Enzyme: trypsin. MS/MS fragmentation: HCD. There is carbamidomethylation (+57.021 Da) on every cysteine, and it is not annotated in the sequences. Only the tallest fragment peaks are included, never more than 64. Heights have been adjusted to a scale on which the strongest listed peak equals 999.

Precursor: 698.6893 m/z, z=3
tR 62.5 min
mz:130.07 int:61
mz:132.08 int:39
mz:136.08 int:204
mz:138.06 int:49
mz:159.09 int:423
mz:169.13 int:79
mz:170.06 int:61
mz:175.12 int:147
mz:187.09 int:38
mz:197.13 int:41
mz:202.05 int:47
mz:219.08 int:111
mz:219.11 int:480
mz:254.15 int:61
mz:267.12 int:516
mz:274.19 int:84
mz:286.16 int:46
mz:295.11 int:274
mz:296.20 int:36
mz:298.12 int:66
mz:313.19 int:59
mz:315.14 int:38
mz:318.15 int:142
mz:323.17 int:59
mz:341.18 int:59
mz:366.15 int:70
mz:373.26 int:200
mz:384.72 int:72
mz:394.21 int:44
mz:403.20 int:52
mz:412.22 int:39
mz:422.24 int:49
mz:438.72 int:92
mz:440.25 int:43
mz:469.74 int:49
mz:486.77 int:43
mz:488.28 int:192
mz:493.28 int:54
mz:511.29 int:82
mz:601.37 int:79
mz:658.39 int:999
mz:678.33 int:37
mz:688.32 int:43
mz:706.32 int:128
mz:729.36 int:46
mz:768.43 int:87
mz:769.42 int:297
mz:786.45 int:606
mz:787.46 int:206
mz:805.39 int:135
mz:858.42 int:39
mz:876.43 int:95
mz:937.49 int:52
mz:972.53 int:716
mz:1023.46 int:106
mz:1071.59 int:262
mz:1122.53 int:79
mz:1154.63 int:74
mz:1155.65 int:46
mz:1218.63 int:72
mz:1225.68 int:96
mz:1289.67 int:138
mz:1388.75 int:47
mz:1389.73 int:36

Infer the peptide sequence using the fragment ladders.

The precursor ion at m/z 698.6893 carries charge 3+, so its neutral mass is 2093.046 Da.

y fragments, read from the C-terminus, starting with one water and one proton (19.018):
y1 175.12: +156.10 = R
y2 274.19: +99.07 = V
y3 373.26: +99.07 = V
y4 488.28: +115.02 = D
y5 601.37: +113.09 = L/I
y6 658.39: +57.02 = G
y7 786.45: +128.06 = Q
y8 972.53: +186.08 = W
y9 1071.59: +99.06 = V
y10 1218.63: +147.04 = M(+15.99)
y11 1289.67: +71.04 = A
Final y -> MH+: 804.38 = an unresolved gap

We read the b series from the N-terminus, starting from a proton (1.007):
b2 295.11: +294.10 = a mass that would fit F + M(+15.99), or M + Y
b3 366.15: +71.04 = A
b ion 706.32: +340.17 = an unresolved gap
b ion 805.39: +99.07 = V
b ion 876.43: +71.04 = A
b ion 1023.46: +147.03 = M(+15.99)
b ion 1122.53: +99.07 = V

The steps fix (294.10 Da)A(340.17 Da)VAM[+15.9949]VWQGLDVVR, where a mass stands for residues that they leave open. Each L may be isoleucine.

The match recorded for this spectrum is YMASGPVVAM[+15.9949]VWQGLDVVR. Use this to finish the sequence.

YM weighs 294.104, for the gap of 294.10.
SGPV weighs 340.175, for the gap of 340.17.
The whole peptide comes to 2093.044 Da, against 2093.046 measured.

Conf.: 99%
Identified fragments:
658.39  y(6)
972.53  y(8)
786.45  y(7)
267.12  a(2)
159.09  immonium W
769.42  y(7)-NH3
295.11  b(2)
1071.59  y(9)
136.08  immonium Y
373.26  y(3)
488.28  y(4)
175.12  y(1)
318.15  internal VAM[+15.9949]
1289.67  y(11)
805.39  b(8)
706.32  b(7)
219.08  internal AM[+15.9949]
1023.46  b(10)
876.43  b(9)
768.43  y(7)-H2O
274.19  y(2)
1122.53  b(11)
169.13  internal PV-CO
601.37  y(5)
1154.63  y(10)-CH4SO
384.72  y(7)-H2O++
1218.63  y(10)
366.15  b(3)
254.15  internal GPV
341.18  internal SGPV
286.16  internal VW
486.77  y(8)++
688.32  b(7)-H2O
197.13  internal PV
858.42  b(9)-H2O
315.14  internal WQ
678.33  a(7)
296.20  internal PVV